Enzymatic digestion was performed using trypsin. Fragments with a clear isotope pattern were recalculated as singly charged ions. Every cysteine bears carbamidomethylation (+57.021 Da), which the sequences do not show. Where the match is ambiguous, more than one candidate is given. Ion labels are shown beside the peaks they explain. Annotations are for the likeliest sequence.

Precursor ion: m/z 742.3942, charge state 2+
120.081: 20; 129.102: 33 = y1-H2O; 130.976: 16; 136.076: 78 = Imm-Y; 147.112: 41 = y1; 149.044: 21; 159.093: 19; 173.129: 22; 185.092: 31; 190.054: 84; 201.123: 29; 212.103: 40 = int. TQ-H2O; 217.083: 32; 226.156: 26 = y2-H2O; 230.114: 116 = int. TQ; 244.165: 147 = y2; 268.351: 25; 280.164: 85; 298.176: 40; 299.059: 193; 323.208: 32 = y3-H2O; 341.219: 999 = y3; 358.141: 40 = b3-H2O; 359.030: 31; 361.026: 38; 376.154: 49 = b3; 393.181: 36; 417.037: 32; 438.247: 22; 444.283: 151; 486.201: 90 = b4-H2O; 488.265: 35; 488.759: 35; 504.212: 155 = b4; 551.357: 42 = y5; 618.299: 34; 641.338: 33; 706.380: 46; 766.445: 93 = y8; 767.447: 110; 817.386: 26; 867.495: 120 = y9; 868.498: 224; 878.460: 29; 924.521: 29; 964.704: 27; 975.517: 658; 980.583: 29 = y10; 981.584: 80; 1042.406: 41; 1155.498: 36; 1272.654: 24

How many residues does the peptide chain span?
14 residues long.

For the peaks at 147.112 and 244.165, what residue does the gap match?
Gap of 97.053 observed, consistent with residue mass 97.053 for proline (P).

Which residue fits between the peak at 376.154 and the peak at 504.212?
The match is glutamine (Q): gap 128.058, residue mass 128.059.

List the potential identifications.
{"(-17.03)-QYTQLTGSAPIPPK": "99%"}